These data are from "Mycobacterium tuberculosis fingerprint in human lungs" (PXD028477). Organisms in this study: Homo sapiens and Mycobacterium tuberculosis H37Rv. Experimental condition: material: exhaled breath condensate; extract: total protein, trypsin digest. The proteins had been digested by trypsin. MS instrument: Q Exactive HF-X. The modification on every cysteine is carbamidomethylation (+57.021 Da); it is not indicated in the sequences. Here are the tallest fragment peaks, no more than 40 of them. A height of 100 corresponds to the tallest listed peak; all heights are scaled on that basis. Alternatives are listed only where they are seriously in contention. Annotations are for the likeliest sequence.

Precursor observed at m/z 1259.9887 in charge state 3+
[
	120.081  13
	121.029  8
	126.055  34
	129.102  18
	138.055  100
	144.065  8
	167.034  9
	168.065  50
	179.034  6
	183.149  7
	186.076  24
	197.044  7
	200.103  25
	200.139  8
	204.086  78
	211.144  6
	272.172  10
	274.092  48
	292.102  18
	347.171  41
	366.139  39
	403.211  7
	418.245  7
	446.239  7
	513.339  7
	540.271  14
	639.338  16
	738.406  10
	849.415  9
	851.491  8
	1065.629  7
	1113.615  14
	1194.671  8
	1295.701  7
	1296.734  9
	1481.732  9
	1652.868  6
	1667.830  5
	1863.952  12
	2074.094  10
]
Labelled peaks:
y2: 272.172
y3: 403.211
y4: 540.271
y5: 639.338
y6: 738.406
y7: 851.491
y9: 1065.629
y10: 1194.671
y11: 1295.701
y14: 1652.868
b5: 513.339
b10: 1113.615
Suggested sequence: TLAKVEQELTPDMLQEWLDELTETLLVVHMPR - 90%
Elemental formula: C168H273N41O53S2 | Monoisotopic mass: 3776.9369 Da | Bonds covered: 12 of 31 | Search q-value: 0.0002 | Protein: Antithrombin-III (SERPINC1, P41361) | Species: Bos taurus
Further peaks fit a co-eluting peptide: AQFVPLPVSVSVEFAVAATDCIAK/2 at m/z 1260.17, with b2 200.103, b3 347.171, b4 446.239, y8 849.415, y14 1481.732, y16 1667.830, y18 1863.952, y20 2074.094